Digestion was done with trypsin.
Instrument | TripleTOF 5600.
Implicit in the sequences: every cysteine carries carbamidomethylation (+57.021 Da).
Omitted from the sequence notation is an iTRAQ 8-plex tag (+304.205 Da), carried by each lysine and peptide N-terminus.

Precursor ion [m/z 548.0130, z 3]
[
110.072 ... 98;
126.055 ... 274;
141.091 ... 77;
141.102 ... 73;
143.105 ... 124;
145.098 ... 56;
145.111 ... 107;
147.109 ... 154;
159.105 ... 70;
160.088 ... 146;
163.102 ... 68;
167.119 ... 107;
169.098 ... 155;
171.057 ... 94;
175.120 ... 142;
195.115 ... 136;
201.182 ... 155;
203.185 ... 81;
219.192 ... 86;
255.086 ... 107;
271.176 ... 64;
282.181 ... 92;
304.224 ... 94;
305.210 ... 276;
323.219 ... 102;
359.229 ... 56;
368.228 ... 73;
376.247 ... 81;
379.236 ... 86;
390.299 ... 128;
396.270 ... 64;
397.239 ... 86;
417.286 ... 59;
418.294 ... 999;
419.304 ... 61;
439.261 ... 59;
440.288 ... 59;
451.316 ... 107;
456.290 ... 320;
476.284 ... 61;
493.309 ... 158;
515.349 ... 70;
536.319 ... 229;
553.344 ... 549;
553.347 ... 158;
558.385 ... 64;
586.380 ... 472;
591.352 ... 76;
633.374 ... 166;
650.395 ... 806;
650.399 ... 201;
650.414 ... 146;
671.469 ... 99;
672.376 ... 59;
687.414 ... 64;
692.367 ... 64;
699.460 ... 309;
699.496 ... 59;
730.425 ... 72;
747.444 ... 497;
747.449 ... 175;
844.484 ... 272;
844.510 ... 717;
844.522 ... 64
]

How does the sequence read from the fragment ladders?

Precursor m/z 548.0130 at 3+ works out to 1641.017 Da neutral mass.

y ladder, read from the C-terminal end, beginning with water plus a proton (19.018):
y1 175.120: +156.102 = R
y? 456.290: +281.170 = residues left unassigned
y? 553.347: +97.057 = P
y? 650.399: +97.052 = P
y? 747.449: +97.050 = P
y? 844.510: +97.061 = P
Difference between MH+ and the last y ion: 797.51 = residues left unassigned

b-ion series, N-terminus onward, starting at 1.007 (a proton):
b1 418.294: +417.287 = L/I with the terminal +304.21
b2 515.349: +97.055 = P
b3 586.380: +71.031 = A
b4 699.460: +113.080 = L/I

Given the precursor mass, the b ion at 699.460 and the y ion at 844.510 break bonds that are 99.06 apart: V

These singly charged ions give only part of the sequence: LPALVPPPP(281.170 Da)R. L is written for L/I.

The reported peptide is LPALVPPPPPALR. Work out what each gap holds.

The gap of 281.170 is PAL, calculated 281.174.
Total: 1641.028 Da calculated, 1641.017 Da from the precursor.

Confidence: 0.99
Annotation:
- int PA-CO, 141.10
- int PA, 169.10
- y1, 175.12
- y2-NH3, 271.18
- int PAL, 282.18
- tag ion, 305.21
- int PPAL, 379.24
- a1, 390.30
- b1, 418.29
- y4-NH3, 439.26
- y4, 456.29
- int PPPAL, 476.28
- b2, 515.35
- y5-NH3, 536.32
- y5, 553.35
- a3, 558.39
- b3, 586.38
- y6-NH3, 633.37
- y6, 650.40
- b4, 699.46
- y7-NH3, 730.43
- y7, 747.45
- y8, 844.51